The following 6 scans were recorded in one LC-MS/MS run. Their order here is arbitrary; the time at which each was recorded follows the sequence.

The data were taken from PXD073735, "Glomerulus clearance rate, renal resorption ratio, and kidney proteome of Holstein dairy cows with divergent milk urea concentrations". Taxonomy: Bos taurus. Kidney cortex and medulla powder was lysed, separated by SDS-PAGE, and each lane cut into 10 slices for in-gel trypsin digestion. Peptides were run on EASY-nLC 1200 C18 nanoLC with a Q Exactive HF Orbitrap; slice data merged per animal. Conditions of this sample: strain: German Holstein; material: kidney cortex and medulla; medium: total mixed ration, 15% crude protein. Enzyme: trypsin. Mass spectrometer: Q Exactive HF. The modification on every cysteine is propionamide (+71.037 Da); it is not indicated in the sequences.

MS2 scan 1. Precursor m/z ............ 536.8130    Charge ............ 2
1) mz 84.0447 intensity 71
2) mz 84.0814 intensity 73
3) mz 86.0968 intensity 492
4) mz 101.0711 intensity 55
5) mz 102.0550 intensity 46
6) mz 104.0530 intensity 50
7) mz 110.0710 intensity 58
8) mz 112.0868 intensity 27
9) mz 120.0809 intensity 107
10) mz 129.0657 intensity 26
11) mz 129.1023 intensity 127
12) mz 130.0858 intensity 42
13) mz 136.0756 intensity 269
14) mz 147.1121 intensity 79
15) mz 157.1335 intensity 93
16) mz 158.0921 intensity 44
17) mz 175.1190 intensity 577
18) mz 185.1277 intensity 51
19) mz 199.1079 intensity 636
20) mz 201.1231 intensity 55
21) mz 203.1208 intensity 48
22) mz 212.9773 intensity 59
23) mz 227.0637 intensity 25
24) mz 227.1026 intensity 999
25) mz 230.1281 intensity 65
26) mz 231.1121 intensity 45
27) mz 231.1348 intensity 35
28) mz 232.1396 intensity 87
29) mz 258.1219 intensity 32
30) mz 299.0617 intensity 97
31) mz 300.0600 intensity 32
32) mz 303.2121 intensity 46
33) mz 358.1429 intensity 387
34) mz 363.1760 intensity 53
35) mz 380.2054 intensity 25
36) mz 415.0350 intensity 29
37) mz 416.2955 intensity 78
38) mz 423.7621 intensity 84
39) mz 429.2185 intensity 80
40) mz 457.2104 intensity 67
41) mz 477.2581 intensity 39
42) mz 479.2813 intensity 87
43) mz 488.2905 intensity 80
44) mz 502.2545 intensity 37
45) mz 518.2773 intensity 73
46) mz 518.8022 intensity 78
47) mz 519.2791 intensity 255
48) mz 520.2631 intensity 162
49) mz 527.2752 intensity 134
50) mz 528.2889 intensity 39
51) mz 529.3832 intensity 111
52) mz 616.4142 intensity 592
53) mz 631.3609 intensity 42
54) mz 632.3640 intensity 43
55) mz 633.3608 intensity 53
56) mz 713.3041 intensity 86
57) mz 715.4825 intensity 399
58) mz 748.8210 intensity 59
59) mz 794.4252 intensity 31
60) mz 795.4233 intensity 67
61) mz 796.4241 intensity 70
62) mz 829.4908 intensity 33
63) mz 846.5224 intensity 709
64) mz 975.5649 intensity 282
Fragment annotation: b2 227.1026; y7 846.5224; a2 199.1079; y5 616.4142; y1 175.1190; L/I immonium 86.0968; y6 715.4825; b3 358.1429; y8 975.5649; y4 529.3832; y8-H2O++ 479.2813; y7++ 423.7621; a4 429.2185; y8++ 488.2905; y3 416.2955; K-NH3 immonium 84.0814; E-H2O immonium 84.0447; b4 457.2104; int SL 201.1231; M immonium 104.0530; E immonium 102.0550; y2 303.2121; y1-NH3 158.0921; y7-NH3 829.4908; R-NH3 immonium 112.0868
Peptide: PEMVSLLKR (0.99)
tR = 44.0 min

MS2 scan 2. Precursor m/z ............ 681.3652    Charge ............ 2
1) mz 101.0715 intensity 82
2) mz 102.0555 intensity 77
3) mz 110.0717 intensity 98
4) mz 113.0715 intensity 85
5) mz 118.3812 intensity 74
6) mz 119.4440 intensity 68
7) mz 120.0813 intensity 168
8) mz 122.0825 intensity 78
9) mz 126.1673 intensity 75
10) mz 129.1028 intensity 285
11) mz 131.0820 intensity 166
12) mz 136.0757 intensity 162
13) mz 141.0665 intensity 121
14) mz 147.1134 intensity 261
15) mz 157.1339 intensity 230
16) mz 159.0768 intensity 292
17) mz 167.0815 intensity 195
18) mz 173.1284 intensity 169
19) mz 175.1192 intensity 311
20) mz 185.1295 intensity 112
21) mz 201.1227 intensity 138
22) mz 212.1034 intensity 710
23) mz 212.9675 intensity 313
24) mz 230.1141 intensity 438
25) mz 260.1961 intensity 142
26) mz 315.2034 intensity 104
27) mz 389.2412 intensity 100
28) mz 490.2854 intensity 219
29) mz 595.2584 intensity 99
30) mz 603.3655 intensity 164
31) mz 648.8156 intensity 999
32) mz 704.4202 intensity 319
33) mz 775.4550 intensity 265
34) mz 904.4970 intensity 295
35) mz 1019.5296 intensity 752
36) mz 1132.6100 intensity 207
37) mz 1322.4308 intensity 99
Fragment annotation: y9 1019.5296; b3-H2O 212.1034; b3 230.1141; y6 704.4202; y8 904.4970; b2 159.0768; y1-H2O 129.1028; y7 775.4550; y1 147.1134; int AL-CO 157.1339; y4 490.2854; y10 1132.6100; a2 131.0820; y5 603.3655; y2 260.1961; b2-H2O 141.0665; int AL 185.1295; y3 389.2412; E immonium 102.0555
Peptide: ASALDEATLTELK (0.99)
tR = 53.5 min

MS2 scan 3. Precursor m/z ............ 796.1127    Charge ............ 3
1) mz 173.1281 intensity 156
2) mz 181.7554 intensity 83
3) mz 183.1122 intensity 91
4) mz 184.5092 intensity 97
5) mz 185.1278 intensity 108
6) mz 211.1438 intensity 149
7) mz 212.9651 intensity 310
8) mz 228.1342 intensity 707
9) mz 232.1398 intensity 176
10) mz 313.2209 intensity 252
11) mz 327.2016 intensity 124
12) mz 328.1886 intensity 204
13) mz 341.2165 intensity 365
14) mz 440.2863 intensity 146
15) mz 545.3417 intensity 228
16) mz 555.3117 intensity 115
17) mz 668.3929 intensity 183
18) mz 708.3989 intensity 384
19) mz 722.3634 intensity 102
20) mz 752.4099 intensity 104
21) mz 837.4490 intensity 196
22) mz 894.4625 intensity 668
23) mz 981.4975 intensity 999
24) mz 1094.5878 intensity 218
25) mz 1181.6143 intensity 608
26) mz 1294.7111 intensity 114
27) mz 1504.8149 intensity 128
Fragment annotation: y9 981.4975; b3 228.1342; y8 894.4625; y11 1181.6143; y6 708.3989; b4 341.2165; a4 313.2209; y5 545.3417; y10 1094.5878; int IVD 328.1886; y7 837.4490; b7 668.3929; y2 232.1398; int PL 211.1438; b5 440.2863; y14 1504.8149; b6 555.3117; y12 1294.7111; int AI 185.1278
Peptide: GVAIVDIVDPLISLSGEYSIIGR (0.99)
tR = 85.2 min

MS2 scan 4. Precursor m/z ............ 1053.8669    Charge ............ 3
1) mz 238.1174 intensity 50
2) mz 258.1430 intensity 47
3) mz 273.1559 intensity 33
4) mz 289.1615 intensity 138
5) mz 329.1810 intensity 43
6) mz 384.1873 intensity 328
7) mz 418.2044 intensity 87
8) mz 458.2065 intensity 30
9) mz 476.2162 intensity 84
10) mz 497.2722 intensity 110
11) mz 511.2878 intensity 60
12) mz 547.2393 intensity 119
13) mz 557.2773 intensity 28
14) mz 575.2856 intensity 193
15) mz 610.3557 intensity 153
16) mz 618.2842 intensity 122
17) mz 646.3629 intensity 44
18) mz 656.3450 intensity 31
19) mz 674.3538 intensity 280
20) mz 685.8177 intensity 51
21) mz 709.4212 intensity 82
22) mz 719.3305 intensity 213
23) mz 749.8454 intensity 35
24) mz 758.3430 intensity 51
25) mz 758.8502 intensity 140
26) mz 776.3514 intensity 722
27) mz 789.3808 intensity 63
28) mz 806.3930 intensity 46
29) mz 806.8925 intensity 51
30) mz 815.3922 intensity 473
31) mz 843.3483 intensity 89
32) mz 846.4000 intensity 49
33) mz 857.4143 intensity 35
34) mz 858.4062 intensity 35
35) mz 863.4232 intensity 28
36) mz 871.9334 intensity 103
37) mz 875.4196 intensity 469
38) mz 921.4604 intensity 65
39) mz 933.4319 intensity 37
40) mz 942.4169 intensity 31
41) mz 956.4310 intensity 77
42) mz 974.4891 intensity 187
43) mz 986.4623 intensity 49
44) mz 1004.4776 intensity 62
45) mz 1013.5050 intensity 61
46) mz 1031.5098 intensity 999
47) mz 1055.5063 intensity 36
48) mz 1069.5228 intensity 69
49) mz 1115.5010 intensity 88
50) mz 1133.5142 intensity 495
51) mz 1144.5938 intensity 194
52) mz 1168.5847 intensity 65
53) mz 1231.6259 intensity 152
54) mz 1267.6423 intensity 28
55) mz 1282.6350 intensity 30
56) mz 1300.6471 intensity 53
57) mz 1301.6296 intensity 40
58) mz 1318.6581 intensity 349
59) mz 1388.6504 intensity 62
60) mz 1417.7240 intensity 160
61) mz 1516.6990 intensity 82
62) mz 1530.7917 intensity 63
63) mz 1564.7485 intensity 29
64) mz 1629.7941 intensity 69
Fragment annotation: y10 1031.5098; y7 776.3514; b12 1133.5142; y8 875.4196; y13 1318.6581; int PSAQ 384.1873; b7 674.3538; y6 719.3305; y11 1144.5938; b6 575.2856; y9 974.4891; y14 1417.7240; b7-CH4SO 610.3557; y12 1231.6259; y2 289.1615; y5 618.2842; int PSAQL 497.2722; b12-H2O 1115.5010; y3 418.2044; b5 476.2162; b16 1516.6990; b8 789.3808; b11 1004.4776; y10-H2O 1013.5050; b6-CH4SO 511.2878; y13-H2O 1300.6471; y7-H2O 758.3430; b11-H2O 986.4623; b9 846.4000; b3 258.1430; a7 646.3629; b4 329.1810; y13-NH3 1301.6296; b10 933.4319; y8-H2O 857.4143; b7-H2O 656.3450; b5-H2O 458.2065; b6-H2O 557.2773
Peptide: SGLAM(ox)VVN(deam)GSAEPSAQLLVSSIGVVGTAEENR (0.99)
tR = 80.0 min

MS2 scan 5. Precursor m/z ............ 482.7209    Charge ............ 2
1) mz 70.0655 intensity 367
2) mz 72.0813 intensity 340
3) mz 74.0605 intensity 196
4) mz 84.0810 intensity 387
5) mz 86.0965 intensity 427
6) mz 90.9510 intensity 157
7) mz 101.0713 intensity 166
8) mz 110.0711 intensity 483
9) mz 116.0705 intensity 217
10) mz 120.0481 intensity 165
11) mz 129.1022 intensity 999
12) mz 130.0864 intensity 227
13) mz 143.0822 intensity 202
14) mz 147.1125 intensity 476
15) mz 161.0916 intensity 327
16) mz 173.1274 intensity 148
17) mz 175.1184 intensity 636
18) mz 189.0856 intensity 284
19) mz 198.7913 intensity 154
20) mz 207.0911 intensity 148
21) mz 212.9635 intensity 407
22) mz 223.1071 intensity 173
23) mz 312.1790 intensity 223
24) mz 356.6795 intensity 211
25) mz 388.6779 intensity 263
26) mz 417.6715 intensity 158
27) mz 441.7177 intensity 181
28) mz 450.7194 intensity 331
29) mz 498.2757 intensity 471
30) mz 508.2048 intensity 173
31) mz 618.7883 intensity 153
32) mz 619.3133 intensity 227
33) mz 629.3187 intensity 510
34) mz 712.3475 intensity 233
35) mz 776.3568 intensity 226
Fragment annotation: y1 175.1184; y5 629.3187; H immonium 110.0711; y4 498.2757; V immonium 72.0813; p-CH4SO++ 450.7194; a2 161.0916; b2 189.0856; y6++ 388.6779; y6 776.3568; y2 312.1790; y6-CH4SO++ 356.6795; T immonium 74.0605
Peptide: STM(ox)MSVHR (0.98)
tR = 9.5 min

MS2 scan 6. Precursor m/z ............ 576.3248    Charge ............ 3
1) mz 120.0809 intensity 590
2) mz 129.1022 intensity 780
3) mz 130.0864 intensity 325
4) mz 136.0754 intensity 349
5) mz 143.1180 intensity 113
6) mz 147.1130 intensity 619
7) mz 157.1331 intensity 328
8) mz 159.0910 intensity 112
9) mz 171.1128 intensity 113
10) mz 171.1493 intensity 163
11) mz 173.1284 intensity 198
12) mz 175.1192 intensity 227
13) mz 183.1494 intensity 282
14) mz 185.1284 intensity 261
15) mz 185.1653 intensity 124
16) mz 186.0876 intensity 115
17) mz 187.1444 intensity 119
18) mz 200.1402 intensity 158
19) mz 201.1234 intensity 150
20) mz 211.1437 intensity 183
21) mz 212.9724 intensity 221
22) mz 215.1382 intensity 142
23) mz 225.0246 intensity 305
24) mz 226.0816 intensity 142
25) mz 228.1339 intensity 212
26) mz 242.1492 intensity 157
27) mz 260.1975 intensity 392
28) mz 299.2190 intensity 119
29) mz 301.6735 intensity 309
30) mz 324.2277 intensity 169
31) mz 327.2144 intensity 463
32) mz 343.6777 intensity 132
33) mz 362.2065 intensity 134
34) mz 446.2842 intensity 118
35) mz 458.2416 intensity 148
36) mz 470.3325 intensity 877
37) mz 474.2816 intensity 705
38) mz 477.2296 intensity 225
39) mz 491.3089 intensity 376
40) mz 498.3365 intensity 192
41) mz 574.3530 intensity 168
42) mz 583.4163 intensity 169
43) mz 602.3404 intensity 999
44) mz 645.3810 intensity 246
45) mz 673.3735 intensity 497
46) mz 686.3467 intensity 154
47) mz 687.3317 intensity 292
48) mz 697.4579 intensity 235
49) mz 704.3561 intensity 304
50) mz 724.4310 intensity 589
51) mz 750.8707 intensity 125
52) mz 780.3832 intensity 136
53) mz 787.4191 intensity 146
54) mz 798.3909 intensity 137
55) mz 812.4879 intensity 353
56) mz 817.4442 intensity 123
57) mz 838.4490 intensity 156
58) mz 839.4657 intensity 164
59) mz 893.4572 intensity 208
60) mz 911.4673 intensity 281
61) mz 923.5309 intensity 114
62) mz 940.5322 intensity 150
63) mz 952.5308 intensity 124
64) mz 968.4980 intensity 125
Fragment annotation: b5 602.3404; y4 470.3325; y1-H2O 129.1022; b4 474.2816; y1 147.1130; F immonium 120.0809; b6 673.3735; b3 327.2144; y2 260.1975; y7 812.4879; y1-NH3 130.0864; b5++ 301.6735; int LP-CO 183.1494; a6 645.3810; y6 697.4579; int NL 228.1339; int LP 211.1437; y5 583.4163; int LPI 324.2277; int NL-CO 200.1402; y8 940.5322; b8++ 458.2416; b7 787.4191; y3++ 187.1444; a3 299.2190; a4 446.2842; int AN 186.0876; int AV 171.1128; int AV-CO 143.1180
Peptide: RAVFQANQDNLPILK (0.99)
tR = 48.5 min